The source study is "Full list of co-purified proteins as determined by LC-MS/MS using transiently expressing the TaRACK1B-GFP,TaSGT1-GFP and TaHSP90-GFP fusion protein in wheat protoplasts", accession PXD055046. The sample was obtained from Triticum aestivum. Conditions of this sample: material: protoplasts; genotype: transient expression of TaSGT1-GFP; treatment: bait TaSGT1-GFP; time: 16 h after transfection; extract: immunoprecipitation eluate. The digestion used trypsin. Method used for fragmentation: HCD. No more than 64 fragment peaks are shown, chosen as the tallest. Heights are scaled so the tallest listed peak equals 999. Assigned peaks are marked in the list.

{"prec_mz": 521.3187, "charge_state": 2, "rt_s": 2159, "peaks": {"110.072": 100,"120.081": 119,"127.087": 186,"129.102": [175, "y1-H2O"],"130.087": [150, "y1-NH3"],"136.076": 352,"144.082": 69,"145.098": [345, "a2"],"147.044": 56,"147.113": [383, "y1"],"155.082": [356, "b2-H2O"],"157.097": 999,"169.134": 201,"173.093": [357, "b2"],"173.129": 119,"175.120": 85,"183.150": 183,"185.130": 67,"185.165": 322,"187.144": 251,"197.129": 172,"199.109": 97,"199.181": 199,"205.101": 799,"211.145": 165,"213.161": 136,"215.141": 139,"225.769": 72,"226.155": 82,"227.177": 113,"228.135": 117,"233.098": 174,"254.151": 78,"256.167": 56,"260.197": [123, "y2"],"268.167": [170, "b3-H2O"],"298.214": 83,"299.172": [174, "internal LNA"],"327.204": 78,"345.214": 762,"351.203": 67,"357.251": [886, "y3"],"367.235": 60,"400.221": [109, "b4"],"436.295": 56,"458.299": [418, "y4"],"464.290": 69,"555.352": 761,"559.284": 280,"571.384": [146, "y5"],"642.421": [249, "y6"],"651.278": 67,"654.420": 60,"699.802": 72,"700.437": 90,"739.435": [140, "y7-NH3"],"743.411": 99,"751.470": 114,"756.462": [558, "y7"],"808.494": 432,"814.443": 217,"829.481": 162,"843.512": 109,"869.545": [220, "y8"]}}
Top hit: ATLNALTPIK (0.99)
Modified residues: none; Formula: C47H84N12O14; Share of listed intensity explained: 35%; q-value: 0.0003; Observed mass: 1040.623 Da
Probably co-isolated: TMGPVPLPTK/2 at m/z 520.79, with 233.10 b2, 345.21 y3, 555.35 y5, 654.42 y6, 751.47 y7, 808.49 y8